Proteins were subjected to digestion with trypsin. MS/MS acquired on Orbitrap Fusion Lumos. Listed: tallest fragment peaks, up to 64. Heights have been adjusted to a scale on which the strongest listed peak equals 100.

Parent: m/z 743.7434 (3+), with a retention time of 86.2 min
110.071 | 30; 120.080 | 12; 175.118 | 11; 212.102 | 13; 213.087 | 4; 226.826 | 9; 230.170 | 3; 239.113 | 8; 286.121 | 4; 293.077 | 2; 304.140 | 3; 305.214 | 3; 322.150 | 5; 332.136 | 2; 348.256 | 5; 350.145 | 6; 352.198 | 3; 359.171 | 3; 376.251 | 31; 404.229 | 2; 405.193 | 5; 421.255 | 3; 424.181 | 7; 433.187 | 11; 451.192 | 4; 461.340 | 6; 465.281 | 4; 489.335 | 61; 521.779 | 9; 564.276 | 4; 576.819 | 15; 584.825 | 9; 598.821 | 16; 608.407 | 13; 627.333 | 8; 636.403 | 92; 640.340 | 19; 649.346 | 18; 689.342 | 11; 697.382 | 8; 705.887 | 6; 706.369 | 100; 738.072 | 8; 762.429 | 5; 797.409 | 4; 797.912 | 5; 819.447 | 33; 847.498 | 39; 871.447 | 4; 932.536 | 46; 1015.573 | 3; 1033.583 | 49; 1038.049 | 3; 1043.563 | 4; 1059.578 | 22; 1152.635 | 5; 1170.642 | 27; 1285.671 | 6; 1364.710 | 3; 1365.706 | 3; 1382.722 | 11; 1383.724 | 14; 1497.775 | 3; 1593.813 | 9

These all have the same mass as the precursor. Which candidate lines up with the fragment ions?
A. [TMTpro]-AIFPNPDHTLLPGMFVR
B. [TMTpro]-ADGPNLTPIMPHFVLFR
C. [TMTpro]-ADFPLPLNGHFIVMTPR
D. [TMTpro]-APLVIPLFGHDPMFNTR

Final answer: A, [TMTpro]-AIFPNPDHTLLPGMFVR. Count of matched b and y ions: 20 for A, 2 for B, 2 for C and 2 for D.

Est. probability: 0.99
Peak annotations:
m/z 110.071: imm. H
m/z 120.080: imm. F
m/z 175.118: y1+
m/z 212.102: PN internal
m/z 213.087: PD internal
m/z 239.113: HT internal
m/z 286.121: PGM internal
m/z 305.214: intact tag
m/z 348.256: a1+
m/z 350.145: PDH internal
m/z 352.198: HTL internal
m/z 359.171: FPN internal
m/z 376.251: b1+
m/z 404.229: y3-NH3+
m/z 421.255: y3+
m/z 424.181: PNPD internal
m/z 433.187: PGMF internal
m/z 451.192: PDHT internal
m/z 461.340: a2+
m/z 465.281: HTLL internal
m/z 489.335: b2+
m/z 564.276: PDHTL internal
m/z 576.819: y10-H2O++
m/z 598.821: b8++
m/z 608.407: a3+
m/z 636.403: b3+
m/z 640.340: b9-H2O++
m/z 649.346: b9++
m/z 689.342: y6-NH3+
m/z 705.887: b10++
m/z 706.369: y6+
m/z 738.072: p-NH3+++
m/z 762.429: b11++
m/z 797.409: y14++
m/z 797.912: y14++ iso1
m/z 819.447: y7+
m/z 847.498: b5+
m/z 932.536: y8+
m/z 1015.573: y9-H2O+
m/z 1033.583: y9+
m/z 1059.578: b7+
m/z 1152.635: y10-H2O+
m/z 1170.642: y10+
m/z 1285.671: y11+
m/z 1364.710: y12-H2O+
m/z 1365.706: y12-NH3+
m/z 1382.722: y12+
m/z 1383.724: y12+ iso1
m/z 1593.813: y14+